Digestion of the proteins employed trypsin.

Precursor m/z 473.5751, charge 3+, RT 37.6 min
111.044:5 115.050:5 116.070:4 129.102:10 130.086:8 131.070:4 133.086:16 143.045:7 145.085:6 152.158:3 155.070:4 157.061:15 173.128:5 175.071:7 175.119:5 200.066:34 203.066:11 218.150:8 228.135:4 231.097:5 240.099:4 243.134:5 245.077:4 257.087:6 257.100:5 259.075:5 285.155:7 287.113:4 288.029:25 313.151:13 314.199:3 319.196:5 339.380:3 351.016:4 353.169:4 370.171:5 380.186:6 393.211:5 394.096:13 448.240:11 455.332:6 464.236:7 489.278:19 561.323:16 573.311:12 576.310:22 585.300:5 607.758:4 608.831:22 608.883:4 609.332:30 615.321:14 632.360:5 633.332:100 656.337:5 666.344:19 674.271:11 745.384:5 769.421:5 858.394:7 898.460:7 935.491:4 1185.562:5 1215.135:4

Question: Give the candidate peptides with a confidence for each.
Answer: SDAERDLAIETAK
Confidence: 0.99

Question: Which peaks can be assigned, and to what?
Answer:
- 218.15: y2
- 319.20: y3
- 448.24: y4
- 561.32: y5
- 632.36: y6
- 573.31: y10++
- 608.83: y11++
- 666.34: y12++
- 203.07: b2
- 674.27: b6
- 858.39: b8
- 129.10: y1-H2O
- 130.09: y1-NH3
- 175.07: a2
- 609.33: y11++ 13C

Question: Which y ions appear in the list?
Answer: y2, y3, y4, y5, y6, y10, y11 and y12.

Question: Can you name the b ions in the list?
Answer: b2, b6 and b8.

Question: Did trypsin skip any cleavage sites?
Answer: Total missed: 1 (after R5).

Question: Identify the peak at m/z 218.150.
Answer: The ion y2 gives the peak at m/z 218.150; it corresponds to the last 2 residues (AK), charge 1+.